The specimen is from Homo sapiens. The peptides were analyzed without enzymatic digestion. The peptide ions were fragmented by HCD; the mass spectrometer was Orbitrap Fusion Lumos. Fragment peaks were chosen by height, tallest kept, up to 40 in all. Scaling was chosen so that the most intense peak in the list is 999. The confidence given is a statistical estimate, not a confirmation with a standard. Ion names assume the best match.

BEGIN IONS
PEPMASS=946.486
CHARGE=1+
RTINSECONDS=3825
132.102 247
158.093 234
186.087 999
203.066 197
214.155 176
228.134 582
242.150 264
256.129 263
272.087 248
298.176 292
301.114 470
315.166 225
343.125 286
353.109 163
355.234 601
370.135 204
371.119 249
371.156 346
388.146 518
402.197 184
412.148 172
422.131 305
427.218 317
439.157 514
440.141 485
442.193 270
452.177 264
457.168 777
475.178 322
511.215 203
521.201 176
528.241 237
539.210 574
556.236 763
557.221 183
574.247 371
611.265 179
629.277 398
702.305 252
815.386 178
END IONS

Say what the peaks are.
132.102 -> y1 +L, 186.087 -> b2 +NA, 301.114 -> b3 +D, 388.146 -> b4 +S, 475.178 -> b5 +S, 574.247 -> b6 +V, 702.305 -> b7 +Q, 815.386 -> b8 +L, 355.234 -> y3-H2O, 370.135 -> b4-H2O, 371.119 -> b4-NH3, 457.168 -> b5-H2O, 556.236 -> b6-H2O, 557.221 -> b6-NH3, 158.093 -> a2, 203.066 -> internal-DS, 214.155 -> internal-QL-CO, 228.134 -> internal-VQ, 242.150 -> internal-QL, 315.166 -> internal-SVQ, 402.197 -> internal-SSVQ

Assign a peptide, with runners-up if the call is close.
NADSSVQLL - confident, 99%

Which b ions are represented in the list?
b2, b3, b4, b5, b6, b7 and b8.

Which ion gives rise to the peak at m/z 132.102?
m/z 132.102 represents y1, namely the last residue (L), charge 1+.

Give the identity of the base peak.
m/z 186.087 is identified as b2, representing the first 2 residues (NA), charge 1+.

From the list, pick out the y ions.
y1.